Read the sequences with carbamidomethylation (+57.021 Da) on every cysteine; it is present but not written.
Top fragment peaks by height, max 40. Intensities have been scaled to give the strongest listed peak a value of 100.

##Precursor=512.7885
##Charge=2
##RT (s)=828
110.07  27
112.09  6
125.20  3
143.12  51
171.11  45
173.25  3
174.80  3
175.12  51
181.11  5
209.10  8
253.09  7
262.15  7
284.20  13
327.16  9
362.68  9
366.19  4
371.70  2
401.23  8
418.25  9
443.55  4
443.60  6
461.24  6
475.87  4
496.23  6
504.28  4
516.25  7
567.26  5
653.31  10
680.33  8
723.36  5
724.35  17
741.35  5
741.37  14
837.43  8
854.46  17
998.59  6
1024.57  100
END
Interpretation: AVIAHDSRR
Reliability: fairly confident, 95%
PTMs: none
Theoretical neutral mass: 1023.5574 Da
Precursor error: +4.9 ppm
Intensity explained: 87%
Protein: Phosphoglucomutase (HMPREF9195_01812, A0AA87NTH3)
Order not shown by the fragments: A1-V2, A4-D6, S7-R8
Ion assignments:
110.07: immonium H
112.09: immonium R-NH3
143.12: a2+
171.11: b2+
175.12: y1+
181.11: internal-AH-CO
209.10: internal-AH
253.09: internal-HD
284.20: b3+
327.16: y5-NH3++
362.68: y6-NH3++
401.23: y3-NH3+
418.25: y3+
496.23: internal-HDSR
504.28: parent-NH3++
516.25: y4-NH3+
653.31: y5-NH3+
723.36: y6-H2O+
724.35: y6-NH3+
741.37: y6+
837.43: y7-NH3+
854.46: y7+
1024.57: parent+

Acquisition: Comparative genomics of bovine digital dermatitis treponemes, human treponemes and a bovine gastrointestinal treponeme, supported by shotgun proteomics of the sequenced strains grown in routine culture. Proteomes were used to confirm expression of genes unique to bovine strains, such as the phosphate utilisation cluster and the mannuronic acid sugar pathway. Sample conditions: organism: Treponema sp. T19; material: cell pellet. Protein digestion was performed with trypsin. The peptides were measured on Q Exactive.